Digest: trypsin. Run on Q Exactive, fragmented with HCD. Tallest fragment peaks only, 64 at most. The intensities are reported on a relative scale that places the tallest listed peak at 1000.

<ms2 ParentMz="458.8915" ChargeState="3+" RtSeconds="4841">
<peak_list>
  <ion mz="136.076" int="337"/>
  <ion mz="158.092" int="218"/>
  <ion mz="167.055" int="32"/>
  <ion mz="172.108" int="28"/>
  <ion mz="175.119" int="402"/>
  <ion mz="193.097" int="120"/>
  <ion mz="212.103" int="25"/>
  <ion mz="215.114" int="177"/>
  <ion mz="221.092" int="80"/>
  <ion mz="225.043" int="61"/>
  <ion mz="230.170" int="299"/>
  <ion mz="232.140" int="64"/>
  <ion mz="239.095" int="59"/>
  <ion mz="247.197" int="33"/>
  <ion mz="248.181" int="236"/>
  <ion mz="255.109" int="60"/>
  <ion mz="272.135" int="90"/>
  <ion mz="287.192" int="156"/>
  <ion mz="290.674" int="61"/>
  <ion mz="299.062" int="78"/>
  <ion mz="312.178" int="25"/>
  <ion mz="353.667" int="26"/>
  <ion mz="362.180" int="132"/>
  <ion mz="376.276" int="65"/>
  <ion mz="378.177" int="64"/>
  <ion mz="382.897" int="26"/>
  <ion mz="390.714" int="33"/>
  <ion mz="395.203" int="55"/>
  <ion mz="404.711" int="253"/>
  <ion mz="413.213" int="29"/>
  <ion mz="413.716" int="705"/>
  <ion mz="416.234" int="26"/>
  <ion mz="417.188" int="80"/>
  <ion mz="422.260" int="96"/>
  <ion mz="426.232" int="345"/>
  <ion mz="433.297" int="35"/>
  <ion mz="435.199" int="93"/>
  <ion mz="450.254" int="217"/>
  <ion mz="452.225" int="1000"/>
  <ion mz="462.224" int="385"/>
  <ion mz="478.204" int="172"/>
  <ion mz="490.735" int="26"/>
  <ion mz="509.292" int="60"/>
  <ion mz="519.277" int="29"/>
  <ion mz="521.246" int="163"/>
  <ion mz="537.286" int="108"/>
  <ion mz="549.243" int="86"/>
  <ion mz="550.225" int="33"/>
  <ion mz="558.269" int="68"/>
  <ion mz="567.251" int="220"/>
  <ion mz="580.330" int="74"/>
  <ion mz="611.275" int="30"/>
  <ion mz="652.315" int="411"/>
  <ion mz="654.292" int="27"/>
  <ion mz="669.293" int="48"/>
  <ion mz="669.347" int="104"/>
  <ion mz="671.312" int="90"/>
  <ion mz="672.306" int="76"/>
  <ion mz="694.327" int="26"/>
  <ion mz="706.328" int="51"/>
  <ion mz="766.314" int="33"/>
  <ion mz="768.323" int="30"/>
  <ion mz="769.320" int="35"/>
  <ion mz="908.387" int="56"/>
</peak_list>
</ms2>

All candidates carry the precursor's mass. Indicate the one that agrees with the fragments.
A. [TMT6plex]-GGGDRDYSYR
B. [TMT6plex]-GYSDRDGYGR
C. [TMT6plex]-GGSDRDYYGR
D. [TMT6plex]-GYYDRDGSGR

Answer: B
Counting the matched b and y ions gives 2 for A, 13 for B, 6 for C and 4 for D.

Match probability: 99%
Annotated peaks:
m/z 175.119: y1
m/z 232.140: y2
m/z 395.203: y3
m/z 452.225: y4
m/z 567.251: y5
m/z 362.180: y6^2
m/z 287.192: b1
m/z 450.254: b2
m/z 537.286: b3
m/z 652.315: b4
m/z 404.711: b5^2
m/z 462.224: b6^2
m/z 490.735: b7^2
m/z 158.092: y1-NH3
m/z 215.114: y2-NH3
m/z 378.177: y3-NH3
m/z 435.199: y4-NH3
m/z 549.243: y5-H2O
m/z 550.225: y5-NH3
m/z 706.328: y6-NH3
m/z 353.667: y6-NH3^2
m/z 908.387: y8-NH3
m/z 519.277: b3-H2O
m/z 422.260: a2
m/z 509.292: a3
m/z 193.097: int GY-CO
m/z 221.092: int GY
m/z 272.135: int DR
m/z 136.076: imm Y
m/z 230.170: intact tag